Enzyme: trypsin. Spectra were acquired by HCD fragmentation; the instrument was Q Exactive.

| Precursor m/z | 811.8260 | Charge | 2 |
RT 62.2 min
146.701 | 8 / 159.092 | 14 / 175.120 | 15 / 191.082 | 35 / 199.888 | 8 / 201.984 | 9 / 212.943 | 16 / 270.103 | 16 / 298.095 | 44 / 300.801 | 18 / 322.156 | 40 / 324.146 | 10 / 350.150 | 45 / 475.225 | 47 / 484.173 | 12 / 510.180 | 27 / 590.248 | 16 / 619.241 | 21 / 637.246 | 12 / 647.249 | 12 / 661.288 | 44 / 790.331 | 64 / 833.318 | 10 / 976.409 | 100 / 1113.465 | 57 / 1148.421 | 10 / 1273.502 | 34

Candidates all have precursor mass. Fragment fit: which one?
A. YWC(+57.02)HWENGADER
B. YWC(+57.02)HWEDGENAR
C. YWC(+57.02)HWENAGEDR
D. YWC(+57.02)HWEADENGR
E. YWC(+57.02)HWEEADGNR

Choose D, YWC(+57.02)HWEADENGR.

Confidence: 0.99
Matched peaks:
  159.092 immonium W
  175.120 y1
  270.103 int. C(+57.02)H-CO
  298.095 int. C(+57.02)H
  322.156 a2
  324.146 int. HW
  350.150 b2
  475.225 y4
  484.173 int. WC(+57.02)H
  510.180 b3
  590.248 y5
  637.246 y10 2+
  661.288 y6
  790.331 y7
  833.318 b5
  976.409 y8
  1113.465 y9
  1148.421 b8
  1273.502 y10